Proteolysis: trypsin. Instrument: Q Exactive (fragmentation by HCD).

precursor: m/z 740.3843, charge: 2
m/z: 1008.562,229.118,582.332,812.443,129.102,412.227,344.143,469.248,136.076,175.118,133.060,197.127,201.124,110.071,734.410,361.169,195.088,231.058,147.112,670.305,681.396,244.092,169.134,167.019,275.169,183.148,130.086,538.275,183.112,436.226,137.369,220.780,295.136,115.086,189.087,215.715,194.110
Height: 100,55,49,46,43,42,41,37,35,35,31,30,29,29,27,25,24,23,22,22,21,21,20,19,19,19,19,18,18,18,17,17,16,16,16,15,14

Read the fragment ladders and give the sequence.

A precursor at m/z 740.3843 with charge 2+ means a neutral mass of 1478.754 Da.

Reading from the C-terminal end, the y series starts at water plus a proton (19.018):
y1 147.112: +128.094 = K
y2 275.169: +128.057 = Q
y3 412.227: +137.058 = H
y4 469.248: +57.021 = G
y5 582.332: +113.084 = L/I
y6 681.396: +99.064 = V
y7 812.443: +131.047 = M
y9 1008.562: +196.119 = tentatively P + V, order unknown
Delta (MH+ - last y): 471.20 = an open gap

b series, N-terminal end first, starting from the mass of a proton (1.007):
b2 229.118: +228.111 = tentatively D + L/I, or E + V, or M + P, order unknown
b3 344.143: +115.025 = D

Given the precursor mass, the b ion at 344.143 and the y ion at 1008.562 break bonds that are 128.06 apart: Q

Sequence with mass gaps: (228.111 Da)DQ(196.119 Da)MVLGHQK. Mass does not tell L from I, so L stands for either.

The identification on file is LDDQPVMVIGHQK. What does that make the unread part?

228.111 = LD (calculated 228.111)
196.119 = PV (calculated 196.121)
Whole peptide: calculated 1478.755 Da, measured 1478.754.

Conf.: high, 99%
Fragment ions: 1008.562 (y9), 229.118 (b2), 582.332 (y5), 812.443 (y7), 129.102 (y1-18), 412.227 (y3), 344.143 (b3), 469.248 (y4), 197.127 (int PV), 201.124 (a2), 110.071 (imm. H), 195.088 (int GH), 231.058 (int DD), 147.112 (y1), 681.396 (y6), 244.092 (int DQ), 169.134 (int PV-28), 275.169 (y2), 130.086 (y1-17), 436.226 (int IGHQ)